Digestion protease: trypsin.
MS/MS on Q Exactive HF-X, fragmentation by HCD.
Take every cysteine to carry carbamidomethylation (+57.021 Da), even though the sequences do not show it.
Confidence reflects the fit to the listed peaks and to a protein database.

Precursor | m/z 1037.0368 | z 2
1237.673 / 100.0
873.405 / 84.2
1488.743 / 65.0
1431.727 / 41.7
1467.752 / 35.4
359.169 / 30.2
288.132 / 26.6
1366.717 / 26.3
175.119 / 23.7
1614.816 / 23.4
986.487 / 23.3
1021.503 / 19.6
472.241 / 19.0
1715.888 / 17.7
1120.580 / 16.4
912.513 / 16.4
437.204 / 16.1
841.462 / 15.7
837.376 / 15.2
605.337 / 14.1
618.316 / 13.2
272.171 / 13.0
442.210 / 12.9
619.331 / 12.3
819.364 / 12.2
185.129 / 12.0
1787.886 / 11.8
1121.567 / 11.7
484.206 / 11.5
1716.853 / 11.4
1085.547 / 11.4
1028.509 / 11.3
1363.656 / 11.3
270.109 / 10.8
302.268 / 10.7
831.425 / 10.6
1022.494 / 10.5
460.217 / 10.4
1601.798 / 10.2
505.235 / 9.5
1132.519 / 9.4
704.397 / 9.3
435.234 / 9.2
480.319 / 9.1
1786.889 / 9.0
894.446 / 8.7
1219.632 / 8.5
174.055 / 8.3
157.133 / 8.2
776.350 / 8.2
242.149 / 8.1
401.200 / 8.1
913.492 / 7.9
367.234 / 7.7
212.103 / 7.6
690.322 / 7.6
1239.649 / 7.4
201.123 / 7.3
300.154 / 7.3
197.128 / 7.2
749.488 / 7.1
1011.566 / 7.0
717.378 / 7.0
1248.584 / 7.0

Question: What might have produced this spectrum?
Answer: ALTDALGPDVVW[Trp->Kynurenin]NVLENSR, probability 90%

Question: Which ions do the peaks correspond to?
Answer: 157.13 = a(2); 175.12 = y(1); 185.13 = b(2); 242.15 = internal-ALG; 270.11 = internal-GPD; 300.15 = internal-DAL; 359.17 = y(3)-17; 401.20 = b(4); 472.24 = b(5); 505.24 = y(4); 618.32 = y(5); 717.38 = y(6); 831.43 = y(7); 894.45 = y(16)^2+; 1021.50 = y(8); 1028.51 = parent-17^2+; 1120.58 = y(9); 1219.63 = y(10); 1431.73 = y(12); 1488.74 = y(13); 1601.80 = y(14); 1787.89 = y(16)

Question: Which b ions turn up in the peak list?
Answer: b2, b4 and b5.